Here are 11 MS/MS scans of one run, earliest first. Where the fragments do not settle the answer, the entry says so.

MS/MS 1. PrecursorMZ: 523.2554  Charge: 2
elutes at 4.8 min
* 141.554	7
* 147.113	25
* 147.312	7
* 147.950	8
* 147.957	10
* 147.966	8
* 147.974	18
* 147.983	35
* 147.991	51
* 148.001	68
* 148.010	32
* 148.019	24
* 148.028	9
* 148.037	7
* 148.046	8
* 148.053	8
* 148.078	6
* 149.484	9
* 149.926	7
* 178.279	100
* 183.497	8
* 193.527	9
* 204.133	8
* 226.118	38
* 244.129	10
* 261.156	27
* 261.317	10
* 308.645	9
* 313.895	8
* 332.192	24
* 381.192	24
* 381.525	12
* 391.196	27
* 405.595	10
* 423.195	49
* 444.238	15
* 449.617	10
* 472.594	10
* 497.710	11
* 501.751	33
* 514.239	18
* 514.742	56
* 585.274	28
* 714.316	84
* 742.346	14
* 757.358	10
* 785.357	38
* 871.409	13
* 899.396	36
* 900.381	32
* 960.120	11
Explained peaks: 714.316 -> b6, 514.742 -> p-NH3^2+, 785.357 -> b7, 899.396 -> b8, 585.274 -> b5, 261.156 -> y2, 147.113 -> y1, 332.192 -> y3, 514.239 -> b4, 444.238 -> y8^2+, 757.358 -> a7, 244.129 -> y2-NH3
Ranking:
1) [+43.0058]-DRQAAEANK (35%)
2) something unlisted (65%)

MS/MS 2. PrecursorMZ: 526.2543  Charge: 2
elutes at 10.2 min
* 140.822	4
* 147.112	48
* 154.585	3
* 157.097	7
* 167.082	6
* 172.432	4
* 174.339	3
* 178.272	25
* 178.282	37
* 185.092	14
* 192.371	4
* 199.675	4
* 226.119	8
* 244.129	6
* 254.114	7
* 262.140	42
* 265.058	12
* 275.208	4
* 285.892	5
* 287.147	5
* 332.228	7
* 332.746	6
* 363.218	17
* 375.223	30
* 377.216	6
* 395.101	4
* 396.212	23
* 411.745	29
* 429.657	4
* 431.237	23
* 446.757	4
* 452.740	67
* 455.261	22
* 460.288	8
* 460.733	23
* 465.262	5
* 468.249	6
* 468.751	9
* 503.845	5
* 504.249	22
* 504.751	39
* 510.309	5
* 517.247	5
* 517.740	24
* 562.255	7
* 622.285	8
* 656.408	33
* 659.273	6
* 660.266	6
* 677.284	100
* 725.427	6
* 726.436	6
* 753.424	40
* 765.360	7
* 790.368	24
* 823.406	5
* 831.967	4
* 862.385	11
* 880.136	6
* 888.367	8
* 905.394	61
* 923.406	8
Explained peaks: 677.284 -> b6, 905.394 -> b8, 147.112 -> y1, 262.140 -> y2, 375.223 -> y3, 517.740 -> p-NH3^2+, 790.368 -> b7, 888.367 -> b8-NH3, 562.255 -> b5, 765.360 -> y7, 659.273 -> b6-H2O, 244.129 -> y2-H2O, 517.247 -> p-H2O^2+, 287.147 -> b2
Ranking:
1) [+43.0058]-SRSTSDLDK (80%)
2) something unlisted (20%)

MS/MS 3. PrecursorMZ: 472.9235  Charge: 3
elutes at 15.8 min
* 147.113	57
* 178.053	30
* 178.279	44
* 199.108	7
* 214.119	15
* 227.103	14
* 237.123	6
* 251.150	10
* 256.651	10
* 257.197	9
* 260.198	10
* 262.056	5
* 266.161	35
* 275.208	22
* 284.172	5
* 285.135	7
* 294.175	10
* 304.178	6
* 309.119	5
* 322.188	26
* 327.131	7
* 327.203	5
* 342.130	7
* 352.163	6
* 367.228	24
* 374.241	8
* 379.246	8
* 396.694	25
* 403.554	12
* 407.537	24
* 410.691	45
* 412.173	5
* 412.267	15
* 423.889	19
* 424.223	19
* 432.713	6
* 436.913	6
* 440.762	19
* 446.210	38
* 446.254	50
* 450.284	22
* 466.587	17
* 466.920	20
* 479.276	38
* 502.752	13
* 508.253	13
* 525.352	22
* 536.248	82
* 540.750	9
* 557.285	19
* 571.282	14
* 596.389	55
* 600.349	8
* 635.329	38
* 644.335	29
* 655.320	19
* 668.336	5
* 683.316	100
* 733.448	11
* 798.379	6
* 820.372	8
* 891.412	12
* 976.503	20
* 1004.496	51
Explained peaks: 683.316 -> b5, 536.248 -> b4, 147.113 -> y1, 596.389 -> y5, 1004.496 -> b8, 410.691 -> b6^2+, 635.329 -> b10^2+, 446.210 -> b7^2+, 266.161 -> int(HK), 322.188 -> int(HAL), 367.228 -> y6^2+, 525.352 -> y4, 450.284 -> int(ALHK), 275.208 -> y2, 976.503 -> a8, 466.920 -> p-NH3^3+, 655.320 -> a5, 440.762 -> y7^2+, 466.587 -> p-H2O^3+, 412.267 -> y3, 571.282 -> b9^2+, 502.752 -> b8^2+, 508.253 -> a4, 891.412 -> b7, 733.448 -> y6, 251.150 -> int(LH), 257.197 -> y2-H2O, 820.372 -> b6, 379.246 -> int(LHK), 285.135 -> int(FH)
Ranking:
1) RYSEFHALHKK with an M+1 precursor (99%)

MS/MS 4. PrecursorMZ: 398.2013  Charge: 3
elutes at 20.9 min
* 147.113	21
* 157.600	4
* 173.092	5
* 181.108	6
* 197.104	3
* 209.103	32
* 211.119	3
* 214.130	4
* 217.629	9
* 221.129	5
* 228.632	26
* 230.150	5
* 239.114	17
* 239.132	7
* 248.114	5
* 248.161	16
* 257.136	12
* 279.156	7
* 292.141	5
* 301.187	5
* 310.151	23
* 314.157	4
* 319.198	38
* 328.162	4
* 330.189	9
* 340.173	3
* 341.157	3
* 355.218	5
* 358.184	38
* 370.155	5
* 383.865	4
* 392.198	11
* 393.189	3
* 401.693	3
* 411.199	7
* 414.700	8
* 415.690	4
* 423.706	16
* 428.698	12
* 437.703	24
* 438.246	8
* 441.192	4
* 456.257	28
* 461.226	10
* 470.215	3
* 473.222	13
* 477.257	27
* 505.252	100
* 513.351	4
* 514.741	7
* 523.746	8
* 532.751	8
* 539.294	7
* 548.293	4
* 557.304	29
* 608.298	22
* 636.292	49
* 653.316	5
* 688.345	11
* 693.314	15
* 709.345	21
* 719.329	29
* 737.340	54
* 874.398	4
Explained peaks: 505.252 -> b4, 737.340 -> b6, 636.292 -> b5, 319.198 -> y3, 358.184 -> b3, 209.103 -> int(HA), 719.329 -> b6-H2O, 557.304 -> y5, 456.257 -> y4, 477.257 -> a4, 228.632 -> y4^2+, 437.703 -> b7^2+, 310.151 -> int(THA), 608.298 -> a5, 709.345 -> a6, 147.113 -> y1, 239.114 -> int(TH), 248.161 -> y2, 473.222 -> b8^2+, 257.136 -> b2, 428.698 -> b7-H2O^2+, 392.198 -> p-H2O^3+, 688.345 -> y6, 330.189 -> a3, 438.246 -> y4-H2O, 523.746 -> b9^2+, 279.156 -> y5^2+, 514.741 -> b9-H2O^2+, 539.294 -> y5-H2O, 411.199 -> int(THAT), 181.108 -> int(HA-CO), 230.150 -> y2-H2O, 301.187 -> y3-H2O, 292.141 -> int(THA-H2O), 370.155 -> int(MTH), 173.092 -> int(AT), 441.192 -> int(MTHA), 874.398 -> b7, 211.119 -> int(TH-CO), 341.157 -> b3-NH3, 340.173 -> b3-H2O
Ranking:
1) [+43.0058]-GRTFMTHATK (85%)
2) something unlisted (15%)
Mass error: +0.2 ppm

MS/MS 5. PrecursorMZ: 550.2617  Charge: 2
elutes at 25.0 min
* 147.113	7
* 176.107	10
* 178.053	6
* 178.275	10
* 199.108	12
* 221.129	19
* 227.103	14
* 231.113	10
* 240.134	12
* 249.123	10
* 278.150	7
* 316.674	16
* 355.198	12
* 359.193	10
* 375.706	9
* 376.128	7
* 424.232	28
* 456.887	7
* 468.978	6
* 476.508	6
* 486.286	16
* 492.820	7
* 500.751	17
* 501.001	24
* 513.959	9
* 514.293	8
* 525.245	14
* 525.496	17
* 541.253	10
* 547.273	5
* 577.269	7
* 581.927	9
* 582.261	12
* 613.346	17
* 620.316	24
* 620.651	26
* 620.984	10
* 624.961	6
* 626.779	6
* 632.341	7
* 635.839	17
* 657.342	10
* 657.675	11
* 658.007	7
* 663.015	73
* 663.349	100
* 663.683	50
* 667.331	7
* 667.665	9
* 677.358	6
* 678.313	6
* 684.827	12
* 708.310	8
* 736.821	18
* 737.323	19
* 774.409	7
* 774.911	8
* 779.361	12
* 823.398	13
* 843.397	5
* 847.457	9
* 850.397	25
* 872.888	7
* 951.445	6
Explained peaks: 850.397 -> y8, 221.129 -> a2, 779.361 -> y7, 359.193 -> y3, 231.113 -> b2-H2O, 249.123 -> b2, 541.253 -> p-NH3^2+, 147.113 -> y1, 678.313 -> y6, 951.445 -> y9, 547.273 -> y5
Ranking:
1) FTATMSTPDK with an M+1 precursor (90%)

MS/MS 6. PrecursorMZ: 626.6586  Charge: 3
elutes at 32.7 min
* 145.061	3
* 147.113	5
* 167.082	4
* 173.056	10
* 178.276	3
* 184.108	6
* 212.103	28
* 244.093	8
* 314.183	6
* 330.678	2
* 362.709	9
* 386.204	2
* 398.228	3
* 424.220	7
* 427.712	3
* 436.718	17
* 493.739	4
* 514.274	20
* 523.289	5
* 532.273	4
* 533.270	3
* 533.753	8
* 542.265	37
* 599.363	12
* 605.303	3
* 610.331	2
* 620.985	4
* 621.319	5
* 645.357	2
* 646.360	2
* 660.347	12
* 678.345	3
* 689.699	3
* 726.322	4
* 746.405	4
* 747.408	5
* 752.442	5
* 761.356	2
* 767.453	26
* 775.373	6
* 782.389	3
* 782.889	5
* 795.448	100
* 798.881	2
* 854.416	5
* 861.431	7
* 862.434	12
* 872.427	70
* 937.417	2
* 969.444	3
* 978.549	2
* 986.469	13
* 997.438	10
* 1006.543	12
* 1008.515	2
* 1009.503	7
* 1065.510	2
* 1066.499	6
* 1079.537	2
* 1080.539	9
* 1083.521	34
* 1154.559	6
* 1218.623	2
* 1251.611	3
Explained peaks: 795.448 -> b7, 872.427 -> y8, 542.265 -> y10^2+, 1083.521 -> y10, 212.103 -> int(PN), 767.453 -> a7, 514.274 -> b4, 436.718 -> y8^2+, 986.469 -> y9, 1006.543 -> b9, 660.347 -> y6, 362.709 -> b6^2+, 533.753 -> y10-NH3^2+, 424.220 -> y4, 184.108 -> int(PN-CO), 1154.559 -> y11, 314.183 -> b5^2+, 775.373 -> y7, 1066.499 -> y10-NH3, 523.289 -> y5, 147.113 -> y1, 854.416 -> y8-H2O, 621.319 -> p-NH3^3+ isotope, 493.739 -> y9^2+, 620.985 -> p-NH3^3+, 969.444 -> y9-NH3, 427.712 -> y8-H2O^2+, 398.228 -> b7^2+, 1251.611 -> y12, 678.345 -> b12^2+, 330.678 -> y6^2+, 1065.510 -> y10-H2O, 1218.623 -> b11, 610.331 -> b5-NH3, 978.549 -> a9
Ranking:
1) [+43.0058]-SRINLPAPNPDHVGGYK (85%)
2) something unlisted (15%)
Mass error: -0.2 ppm
Protein: Electrogenic aspartate/glutamate antiporter SLC25A13, mitochondrial (SLC25A13, Q9UJS0)
Taxon: Homo sapiens

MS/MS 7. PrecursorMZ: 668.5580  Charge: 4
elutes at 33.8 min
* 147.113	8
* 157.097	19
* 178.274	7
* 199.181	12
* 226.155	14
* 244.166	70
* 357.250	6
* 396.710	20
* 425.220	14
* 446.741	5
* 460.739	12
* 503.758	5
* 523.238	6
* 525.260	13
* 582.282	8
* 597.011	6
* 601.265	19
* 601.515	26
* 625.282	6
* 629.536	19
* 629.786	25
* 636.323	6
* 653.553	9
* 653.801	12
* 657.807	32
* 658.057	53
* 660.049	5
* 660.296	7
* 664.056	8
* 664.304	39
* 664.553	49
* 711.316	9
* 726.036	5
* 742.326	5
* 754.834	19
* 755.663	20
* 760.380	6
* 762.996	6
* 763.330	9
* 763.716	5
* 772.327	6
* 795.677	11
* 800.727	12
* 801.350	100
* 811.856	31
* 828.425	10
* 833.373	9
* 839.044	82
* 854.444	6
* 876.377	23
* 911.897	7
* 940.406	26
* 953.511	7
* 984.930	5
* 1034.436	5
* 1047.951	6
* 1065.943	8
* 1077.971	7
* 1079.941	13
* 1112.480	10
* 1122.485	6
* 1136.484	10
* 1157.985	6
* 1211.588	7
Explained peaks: 801.350 -> y20^3+, 839.044 -> y21^3+, 244.166 -> y2, 664.553 -> p-NH3^4+ isotope, 664.304 -> p-NH3^4+, 811.856 -> y13^2+, 940.406 -> y16^2+, 601.515 -> y20^4+ isotope, 629.786 -> y21^4+ isotope, 876.377 -> y14^2+, 755.663 -> y19^3+, 396.710 -> b6^2+, 601.265 -> y20^4+, 754.834 -> y12^2+, 157.097 -> b1, 629.536 -> y21^4+, 425.220 -> b7^2+, 226.155 -> y2-H2O, 525.260 -> b9^2+, 460.739 -> b8^2+, 711.316 -> y11^2+, 147.113 -> y1, 664.056 -> p-H2O^4+, 582.282 -> b10^2+, 1077.971 -> b18^2+, 911.897 -> y15^2+, 760.380 -> y6, 772.327 -> b19^3+, 357.250 -> y3, 1157.985 -> b19^2+, 523.238 -> int(HRND), 984.930 -> b17^2+
Ranking:
1) [+43.0058]-IIHRNDGAENSC[+57.0215]TERDGWC[+57.0215]LPK (80%)
2) something unlisted (20%)

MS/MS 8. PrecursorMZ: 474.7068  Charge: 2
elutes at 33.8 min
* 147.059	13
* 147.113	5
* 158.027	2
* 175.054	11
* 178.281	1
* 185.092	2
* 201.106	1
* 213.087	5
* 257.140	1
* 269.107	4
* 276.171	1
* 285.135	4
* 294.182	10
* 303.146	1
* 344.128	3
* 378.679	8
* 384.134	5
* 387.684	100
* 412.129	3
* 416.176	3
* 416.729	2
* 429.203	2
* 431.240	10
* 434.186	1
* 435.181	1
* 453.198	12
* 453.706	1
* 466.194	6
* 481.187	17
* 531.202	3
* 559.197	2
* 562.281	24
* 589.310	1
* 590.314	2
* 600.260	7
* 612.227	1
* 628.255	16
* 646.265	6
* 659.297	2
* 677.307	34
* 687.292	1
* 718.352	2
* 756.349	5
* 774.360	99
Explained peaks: 387.684 -> y6^2+, 774.360 -> y6, 677.307 -> y5, 562.281 -> y4, 481.187 -> int(PDMH), 628.255 -> int(PDMHF), 147.059 -> a1, 175.054 -> b1, 294.182 -> y2, 431.240 -> y3, 378.679 -> y6-H2O^2+, 466.194 -> p-NH3^2+, 213.087 -> int(PD), 147.113 -> y1, 756.349 -> y6-H2O, 384.134 -> int(DMH), 285.135 -> int(HF), 269.107 -> int(MH), 416.176 -> int(MHF), 344.128 -> int(PDM), 531.202 -> int(DMHF), 185.092 -> int(PD-CO), 659.297 -> y5-H2O, 276.171 -> y2-H2O, 257.140 -> int(HF-CO)
Ranking:
1) [+43.0058]-MPDMHFK (90%)
Mass error: -0.3 ppm

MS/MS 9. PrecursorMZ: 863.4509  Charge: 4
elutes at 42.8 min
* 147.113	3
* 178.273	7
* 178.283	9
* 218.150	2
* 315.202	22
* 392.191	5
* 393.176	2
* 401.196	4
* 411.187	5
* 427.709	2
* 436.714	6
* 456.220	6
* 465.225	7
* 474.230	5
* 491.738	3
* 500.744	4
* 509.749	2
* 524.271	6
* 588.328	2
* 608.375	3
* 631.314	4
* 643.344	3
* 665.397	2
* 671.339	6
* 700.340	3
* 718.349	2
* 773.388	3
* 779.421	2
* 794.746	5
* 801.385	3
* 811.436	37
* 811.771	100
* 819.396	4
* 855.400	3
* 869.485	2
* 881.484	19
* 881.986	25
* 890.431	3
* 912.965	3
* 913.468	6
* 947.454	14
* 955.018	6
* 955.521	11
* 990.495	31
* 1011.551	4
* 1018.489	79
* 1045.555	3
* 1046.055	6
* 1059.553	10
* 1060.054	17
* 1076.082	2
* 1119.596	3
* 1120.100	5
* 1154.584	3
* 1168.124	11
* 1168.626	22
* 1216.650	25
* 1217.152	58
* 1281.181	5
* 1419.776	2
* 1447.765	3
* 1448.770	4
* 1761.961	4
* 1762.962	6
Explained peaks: 811.771 -> y24^3+ isotope, 1018.489 -> b12, 1217.152 -> y24^2+ isotope, 811.436 -> y24^3+, 990.495 -> a12, 1216.650 -> y24^2+, 881.986 -> y18^2+ isotope, 315.202 -> y3, 1168.626 -> y23^2+ isotope, 881.484 -> y18^2+, 947.454 -> b11, 955.521 -> y19^2+ isotope, 1168.124 -> y23^2+, 465.225 -> b11-H2O^2+, 456.220 -> b5-NH3, 1762.962 -> y18 isotope, 671.339 -> int(PPSELF), 436.714 -> b10-H2O^2+, 955.018 -> y19^2+, 524.271 -> int(PPSEL), 411.187 -> int(PPSE), 474.230 -> b11^2+, 1120.100 -> y22^2+ isotope, 819.396 -> b9, 1761.961 -> y18, 1011.551 -> y20^2+, 401.196 -> b9-H2O^2+, 631.314 -> b7, 500.744 -> b12-H2O^2+, 801.385 -> b9-H2O, 147.113 -> y1, 700.340 -> b8-H2O, 608.375 -> y6, 890.431 -> b10, 1119.596 -> y22^2+, 718.349 -> b8, 665.397 -> y7, 869.485 -> y9, 218.150 -> y2, 1076.082 -> y21^2+, 509.749 -> b12^2+
Ranking:
1) TRSAGSASTAGAPPSELFPGPGERSLVGFGPPVPAK with an M+1 precursor (50%)
2) ARSTGSASTAGAPPSELFPGPGERSLVGFGPPVPAK with an M+1 precursor (45%)
The fragments do not clearly separate these candidates.

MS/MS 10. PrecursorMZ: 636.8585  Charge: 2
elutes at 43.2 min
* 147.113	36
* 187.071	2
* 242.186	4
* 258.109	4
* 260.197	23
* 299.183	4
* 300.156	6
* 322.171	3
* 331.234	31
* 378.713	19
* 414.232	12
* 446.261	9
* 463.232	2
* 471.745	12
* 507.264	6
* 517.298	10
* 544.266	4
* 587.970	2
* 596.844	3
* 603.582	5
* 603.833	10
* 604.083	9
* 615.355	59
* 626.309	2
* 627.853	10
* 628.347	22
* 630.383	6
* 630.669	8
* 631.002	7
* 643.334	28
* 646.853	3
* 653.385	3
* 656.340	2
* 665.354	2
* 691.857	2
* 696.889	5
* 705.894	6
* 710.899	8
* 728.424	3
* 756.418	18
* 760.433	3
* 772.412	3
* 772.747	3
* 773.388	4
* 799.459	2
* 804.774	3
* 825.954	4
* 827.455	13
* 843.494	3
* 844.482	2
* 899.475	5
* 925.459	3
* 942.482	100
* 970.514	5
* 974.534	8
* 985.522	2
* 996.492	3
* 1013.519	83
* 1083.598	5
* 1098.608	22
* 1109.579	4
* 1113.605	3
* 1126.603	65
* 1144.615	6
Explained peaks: 942.482 -> b8, 1013.519 -> b9, 1126.603 -> b10, 147.113 -> y1, 331.234 -> y3, 643.334 -> b5, 260.197 -> y2, 628.347 -> p-NH3^2+, 1098.608 -> a10, 378.713 -> b6^2+, 756.418 -> b6, 827.455 -> b7, 414.232 -> b7^2+, 471.745 -> b8^2+, 627.853 -> p-H2O^2+, 517.298 -> y5, 446.261 -> y4, 974.534 -> y9, 507.264 -> b9^2+, 630.383 -> y6, 300.156 -> int(LAD), 299.183 -> b2, 544.266 -> b4, 242.186 -> y2-H2O, 258.109 -> int(ADA), 1109.579 -> b10-NH3, 728.424 -> a6, 843.494 -> y8, 996.492 -> b9-NH3, 322.171 -> b5^2+, 1113.605 -> y10-NH3, 925.459 -> b8-NH3, 799.459 -> a7, 626.309 -> b5-NH3, 463.232 -> b8-NH3^2+, 187.071 -> int(AD), 985.522 -> a9
Ranking:
1) [+43.0058]-VRMNVLADALK (75%)
2) something unlisted (25%)

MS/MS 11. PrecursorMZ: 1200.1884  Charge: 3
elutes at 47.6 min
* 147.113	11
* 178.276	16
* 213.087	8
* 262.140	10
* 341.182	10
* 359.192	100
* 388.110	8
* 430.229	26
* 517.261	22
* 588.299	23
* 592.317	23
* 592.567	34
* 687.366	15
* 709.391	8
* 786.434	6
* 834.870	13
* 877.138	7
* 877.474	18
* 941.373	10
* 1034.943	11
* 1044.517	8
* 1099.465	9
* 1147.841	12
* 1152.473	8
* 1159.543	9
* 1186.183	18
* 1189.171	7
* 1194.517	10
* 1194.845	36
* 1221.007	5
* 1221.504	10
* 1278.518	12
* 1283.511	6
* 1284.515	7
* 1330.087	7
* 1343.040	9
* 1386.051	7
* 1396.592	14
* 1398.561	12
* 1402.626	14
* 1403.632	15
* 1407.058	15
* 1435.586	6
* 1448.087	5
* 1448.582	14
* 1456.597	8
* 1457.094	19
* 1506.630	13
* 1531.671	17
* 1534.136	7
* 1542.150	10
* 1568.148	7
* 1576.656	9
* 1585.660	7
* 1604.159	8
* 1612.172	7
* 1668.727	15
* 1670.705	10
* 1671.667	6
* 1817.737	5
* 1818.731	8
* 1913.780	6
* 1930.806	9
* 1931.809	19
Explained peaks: 359.192 -> y3, 1194.845 -> p-NH3^3+ isotope, 430.229 -> y4, 588.299 -> y6, 517.261 -> y5, 1457.094 -> b23^2+ isotope, 1931.809 -> b15 isotope, 1531.671 -> y14, 1668.727 -> y15, 1407.058 -> b22^2+, 1403.632 -> y13 isotope, 687.366 -> y7, 1402.626 -> y13, 1396.592 -> b11, 1448.582 -> b23-NH3^2+ isotope, 834.870 -> y15^2+, 1398.561 -> b22-NH3^2+, 147.113 -> y1, 941.373 -> b7, 262.140 -> y2, 1194.517 -> p-NH3^3+, 341.182 -> y3-H2O, 1930.806 -> b15, 1159.543 -> y11, 1576.656 -> b26-NH3^2+, 213.087 -> int(PD), 388.110 -> b3, 1044.517 -> y10, 1456.597 -> b23^2+, 1818.731 -> b14 isotope, 1152.473 -> b9, 1612.172 -> b27-NH3^2+, 1284.515 -> b10 isotope, 1913.780 -> b15-NH3, 1283.511 -> b10, 786.434 -> y8, 1448.087 -> b23-NH3^2+, 1817.737 -> b14
Ranking:
1) [+43.0058]-DNDFSYRPNMIC[+57.0215]NFLHENEDEEVVASAPDK (75%)
2) something unlisted (25%)

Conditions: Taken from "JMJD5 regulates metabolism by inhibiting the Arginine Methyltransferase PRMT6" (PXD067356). Species listed for the study: Homo sapiens and Mus musculus. Recorded for this sample: genotype: JMJD5 catalytically dead mutant. The proteins underwent trypsin digestion. The peptide ions were fragmented by HCD; the mass spectrometer was Orbitrap Fusion Lumos.